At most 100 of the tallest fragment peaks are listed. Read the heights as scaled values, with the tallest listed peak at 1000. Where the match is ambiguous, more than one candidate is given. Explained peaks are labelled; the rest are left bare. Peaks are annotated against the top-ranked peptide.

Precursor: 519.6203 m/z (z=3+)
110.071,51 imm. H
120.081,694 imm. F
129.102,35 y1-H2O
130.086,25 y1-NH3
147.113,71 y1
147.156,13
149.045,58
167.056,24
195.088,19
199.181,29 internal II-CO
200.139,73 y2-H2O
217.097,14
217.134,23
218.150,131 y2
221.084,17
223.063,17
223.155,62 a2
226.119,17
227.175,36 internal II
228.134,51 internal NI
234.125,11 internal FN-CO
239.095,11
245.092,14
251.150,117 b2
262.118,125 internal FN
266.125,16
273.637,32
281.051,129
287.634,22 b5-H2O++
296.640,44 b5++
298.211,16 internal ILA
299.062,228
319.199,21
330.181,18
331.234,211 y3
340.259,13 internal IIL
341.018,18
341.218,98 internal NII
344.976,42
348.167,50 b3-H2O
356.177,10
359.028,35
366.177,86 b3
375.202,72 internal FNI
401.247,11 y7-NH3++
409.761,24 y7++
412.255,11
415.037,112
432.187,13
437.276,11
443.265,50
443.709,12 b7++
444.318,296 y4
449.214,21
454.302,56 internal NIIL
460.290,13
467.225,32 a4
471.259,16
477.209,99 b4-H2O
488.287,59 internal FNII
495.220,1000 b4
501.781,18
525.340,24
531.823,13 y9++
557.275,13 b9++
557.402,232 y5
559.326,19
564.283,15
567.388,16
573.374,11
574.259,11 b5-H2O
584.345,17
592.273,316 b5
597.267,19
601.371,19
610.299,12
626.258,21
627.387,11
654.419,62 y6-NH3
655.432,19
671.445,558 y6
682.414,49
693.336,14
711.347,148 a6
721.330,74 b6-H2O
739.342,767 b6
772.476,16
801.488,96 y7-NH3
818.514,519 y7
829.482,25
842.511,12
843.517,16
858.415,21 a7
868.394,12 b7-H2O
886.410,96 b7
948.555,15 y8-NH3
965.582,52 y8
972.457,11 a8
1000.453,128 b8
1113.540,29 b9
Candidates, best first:
- HIDEPFFNIILAK	99%
Mods: none
Chemical formula: C75H113N17O19
Calculated mass: 1555.8399 Da
Cleavages seen: 11 of 12
From protein: RNA-binding protein RMD9-like, mitochondrial (YBR238C, P38330)
Species: Saccharomyces cerevisiae
Order not shown by the fragments: H1-I2

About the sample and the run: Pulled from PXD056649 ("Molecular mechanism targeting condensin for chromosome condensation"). The sample is from Saccharomyces cerevisiae. Crosslinking mass spectrometry of recombinant budding yeast proteins to map how the shugoshin Sgo1 binds the condensin subunit Ycg1. Full-length Sgo1 with the condensin holo-complex, and an Sgo1 fragment (350-590) with a Ycg1-Brn1 subcomplex, were crosslinked with BS3 or EDC and the crosslinked bands were digested and analysed. Protease for the digest: trypsin. The spectra were recorded on Orbitrap Fusion Lumos.